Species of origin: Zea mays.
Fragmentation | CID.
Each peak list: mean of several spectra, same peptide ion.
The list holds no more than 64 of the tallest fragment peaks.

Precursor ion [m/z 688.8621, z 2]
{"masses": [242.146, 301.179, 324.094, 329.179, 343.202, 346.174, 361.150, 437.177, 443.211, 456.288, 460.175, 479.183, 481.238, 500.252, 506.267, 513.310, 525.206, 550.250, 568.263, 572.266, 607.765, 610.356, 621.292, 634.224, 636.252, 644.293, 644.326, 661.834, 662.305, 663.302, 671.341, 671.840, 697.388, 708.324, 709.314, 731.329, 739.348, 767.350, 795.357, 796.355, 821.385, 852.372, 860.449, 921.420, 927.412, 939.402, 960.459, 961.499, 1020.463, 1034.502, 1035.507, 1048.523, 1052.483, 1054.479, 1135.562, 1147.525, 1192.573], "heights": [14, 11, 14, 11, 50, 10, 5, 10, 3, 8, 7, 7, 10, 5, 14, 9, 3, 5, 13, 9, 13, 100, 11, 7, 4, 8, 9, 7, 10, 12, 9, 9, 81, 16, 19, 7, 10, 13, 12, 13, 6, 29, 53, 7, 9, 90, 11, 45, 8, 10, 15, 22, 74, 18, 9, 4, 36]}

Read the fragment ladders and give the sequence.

With m/z 688.8621 and charge 2+, the precursor has a neutral mass of 1375.710 Da.

y ladder, starting at 19.018 for water plus a proton, read from the C-terminus:
y(n) 343.202: +324.184 = a stretch of undetermined residues
y(n) 456.288: +113.086 = L/I
y(n) 513.310: +57.022 = G
y(n) 610.356: +97.046 = P
y(n) 697.388: +87.032 = S
y(n) 860.449: +163.061 = Y
y(n) 961.499: +101.050 = T
y(n) 1048.523: +87.024 = S
y(n) 1135.562: +87.039 = S
y(n) 1192.573: +57.011 = G
Whole peptide (MH+) minus the last y ion: 184.14 = a stretch of undetermined residues

Start at 1.007 (a proton) and follow the b series from the N-terminus:
b(n) 242.146: +241.139 = maybe L/I + Q; order not shown
b(n) 329.179: +87.033 = S
b(n) 767.350: +438.171 = a stretch of undetermined residues
b(n) 921.420: +154.070 = maybe G + P; order not shown
b(n) 1034.502: +113.082 = L/I
Subtracting water and the last b ion from MH+: 324.20 = a stretch of undetermined residues

So far the sequence reads {184.14}GSSTYSPGL{324.184}, with masses in place of the unread parts. L is written for L/I.

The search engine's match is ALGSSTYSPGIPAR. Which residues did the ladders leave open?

184.14: AL, 184.121 by calculation
324.184: PAR, 324.191 by calculation
Its calculated mass is 1375.710 Da, and the precursor gives 1375.710.

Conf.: 0.99
Matched peaks:
- b3, 242.146
- a4, 301.179
- b4, 329.179
- y3, 343.202
- y4, 456.288
- y5, 513.310
- y6, 610.356
- y13-H2O++, 644.326
- b7-H2O, 662.305
- y7, 697.388
- a8, 739.348
- b8, 767.350
- y8, 860.449
- b10, 921.420
- y9, 961.499
- b11, 1034.502
- y10, 1048.523
- y11, 1135.562
- y12, 1192.573